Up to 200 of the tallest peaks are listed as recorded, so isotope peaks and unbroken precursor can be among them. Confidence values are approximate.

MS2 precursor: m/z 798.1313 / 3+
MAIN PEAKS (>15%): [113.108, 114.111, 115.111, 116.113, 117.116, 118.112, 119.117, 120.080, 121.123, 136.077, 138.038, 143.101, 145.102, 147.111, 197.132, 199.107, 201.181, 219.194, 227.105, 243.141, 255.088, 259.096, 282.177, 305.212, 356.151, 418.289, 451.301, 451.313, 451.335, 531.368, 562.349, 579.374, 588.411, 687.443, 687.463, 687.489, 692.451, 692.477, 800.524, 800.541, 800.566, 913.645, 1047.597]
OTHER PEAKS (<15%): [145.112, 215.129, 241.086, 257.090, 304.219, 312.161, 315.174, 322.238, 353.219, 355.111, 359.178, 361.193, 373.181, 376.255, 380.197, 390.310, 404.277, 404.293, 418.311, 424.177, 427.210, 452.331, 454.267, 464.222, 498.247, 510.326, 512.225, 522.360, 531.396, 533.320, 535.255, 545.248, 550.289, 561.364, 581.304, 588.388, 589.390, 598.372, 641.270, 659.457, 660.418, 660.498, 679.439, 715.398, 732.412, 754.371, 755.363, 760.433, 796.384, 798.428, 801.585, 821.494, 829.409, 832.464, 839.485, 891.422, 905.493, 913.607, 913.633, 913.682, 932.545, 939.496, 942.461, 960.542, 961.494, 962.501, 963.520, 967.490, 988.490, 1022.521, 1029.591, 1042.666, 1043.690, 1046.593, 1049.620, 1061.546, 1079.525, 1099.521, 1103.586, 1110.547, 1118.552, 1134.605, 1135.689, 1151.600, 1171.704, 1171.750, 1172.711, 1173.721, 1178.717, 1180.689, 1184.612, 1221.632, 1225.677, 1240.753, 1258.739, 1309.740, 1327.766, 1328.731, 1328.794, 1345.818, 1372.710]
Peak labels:
m/z 451.313: y1 +K[+304.2054]
m/z 579.374: y2 +Q
m/z 692.451: y3 +L
m/z 821.494: y4 +E
m/z 1047.597: y6 +PE
m/z 1134.605: y7 +S
m/z 1221.632: y8 +S
m/z 418.289: b1 +[+304.2054]-L
m/z 531.368: b2 +L
m/z 588.411: b3 +G
m/z 687.463: b4 +V
m/z 800.566: b5 +I
m/z 913.633: b6 +L
m/z 1042.666: b7 +E
m/z 1171.704: b8 +E
m/z 1258.739: b9 +S
m/z 561.364: y2-H2O
m/z 562.349: y2-NH3
m/z 932.545: y5-H2O
m/z 1029.591: y6-H2O
m/z 1240.753: b9-H2O
m/z 1327.766: b10-H2O
m/z 305.212: cleaved tag
m/z 113.108: tag reporter
m/z 114.111: tag reporter
m/z 115.111: tag reporter
m/z 116.113: tag reporter
m/z 117.116: tag reporter
m/z 118.112: tag reporter
m/z 119.117: tag reporter
m/z 121.123: tag reporter
Peptide: [+304.2054]-LLGVILEESSPEELQK[+304.2054]
Confidence: 99%
Elemental formula: C93[13C]14H182N24[15N]2O34; Calculated monoisotopic mass: 2391.3722 Da; Precursor error: -0.1 ppm; Cleavages seen: 14 of 15; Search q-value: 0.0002; Precursor neutral mass: 2391.372 Da; Residues the ladder does not order: P11-E12

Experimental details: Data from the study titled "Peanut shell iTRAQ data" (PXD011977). Sample organism: Arachis hypogaea. The protease used was trypsin. Analysis was carried out on TripleTOF 5600.